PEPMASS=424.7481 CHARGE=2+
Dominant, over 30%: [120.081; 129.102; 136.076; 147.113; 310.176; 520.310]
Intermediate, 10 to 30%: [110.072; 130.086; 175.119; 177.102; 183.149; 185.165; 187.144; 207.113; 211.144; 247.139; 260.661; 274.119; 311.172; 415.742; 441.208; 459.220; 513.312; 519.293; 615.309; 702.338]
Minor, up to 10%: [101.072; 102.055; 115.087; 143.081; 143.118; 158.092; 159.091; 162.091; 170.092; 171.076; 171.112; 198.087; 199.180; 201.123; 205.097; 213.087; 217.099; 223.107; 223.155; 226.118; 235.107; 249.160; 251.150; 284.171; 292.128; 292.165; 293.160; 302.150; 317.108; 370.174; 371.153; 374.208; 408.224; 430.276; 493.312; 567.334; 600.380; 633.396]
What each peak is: 147.113: y1+ +K, 310.176: y2+ +Y, 520.310: y4+ +PI, 260.661: y4++, 633.396: y5+ +L, 129.102: y1-H2O+, 130.086: y1-NH3+, 292.165: y2-H2O+, 198.087: b2-H2O+, 311.172: b3-H2O+, 408.224: b4-H2O+, 101.072: a1+, 415.742: prec-H2O++, 374.208: internal PIY, 136.076: immonium Y
Assignment: QSLPIYK
Match probability: 0.95
Formula: C40H65N9O11 | Calculated monoisotopic mass: 847.4804 Da | Bond coverage: 4 of 6 | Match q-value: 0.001 | Protein's organism: Drosophila melanogaster | Neutral mass: 847.482 Da | Residues whose order the peaks leave open: Q1-S2, P4-I5

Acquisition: Sample: Drosophila melanogaster. Proteolytic enzyme: trypsin. Instrument used: Q Exactive. Fragmentation used: HCD.